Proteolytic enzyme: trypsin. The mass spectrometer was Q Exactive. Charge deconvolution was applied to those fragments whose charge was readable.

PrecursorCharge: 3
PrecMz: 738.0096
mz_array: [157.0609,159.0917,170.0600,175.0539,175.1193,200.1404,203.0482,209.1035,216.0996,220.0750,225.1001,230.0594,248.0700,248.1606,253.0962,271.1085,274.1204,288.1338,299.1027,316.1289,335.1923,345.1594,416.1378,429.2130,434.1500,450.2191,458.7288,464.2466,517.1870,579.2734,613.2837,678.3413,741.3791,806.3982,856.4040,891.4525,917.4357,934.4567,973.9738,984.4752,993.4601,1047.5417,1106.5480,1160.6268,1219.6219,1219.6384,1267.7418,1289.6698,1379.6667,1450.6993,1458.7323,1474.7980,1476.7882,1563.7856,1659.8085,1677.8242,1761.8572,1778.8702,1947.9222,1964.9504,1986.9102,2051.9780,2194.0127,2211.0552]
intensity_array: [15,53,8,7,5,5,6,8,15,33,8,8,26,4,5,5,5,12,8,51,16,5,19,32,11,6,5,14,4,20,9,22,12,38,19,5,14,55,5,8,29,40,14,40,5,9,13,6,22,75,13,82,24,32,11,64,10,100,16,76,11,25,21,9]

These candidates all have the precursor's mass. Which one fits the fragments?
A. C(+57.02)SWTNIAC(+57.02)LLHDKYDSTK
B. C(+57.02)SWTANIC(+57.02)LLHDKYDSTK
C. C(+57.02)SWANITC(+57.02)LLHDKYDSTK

Candidate A.

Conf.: very strong, 99%
Annotation:
- y15, 1778.8702
- y16, 1964.9504
- y12, 1450.6993
- y14, 1677.8242
- a2, 220.0750
- y13, 1563.7856
- y8, 993.4601
- b2, 248.0700
- y17, 2051.9780
- y11, 1379.6667
- b3-H2O, 416.1378
- y7, 856.4040
- y16-NH3, 1947.9222
- y3, 335.1923
- internal TN, 216.0996
- y9, 1106.5480
- internal WT, 288.1338
- y6, 741.3791
- b3, 434.1500
- y14-H2O, 1659.8085
- y15-NH3, 1761.8572
- y10, 1219.6384
- y5, 613.2837
- b2-H2O, 230.0594
- y4, 450.2191
- y16-H2O 2+, 973.9738
- internal IAC(+57.02), 345.1594
- internal SW, 274.1204
- y2, 248.1606
- b4-H2O, 517.1870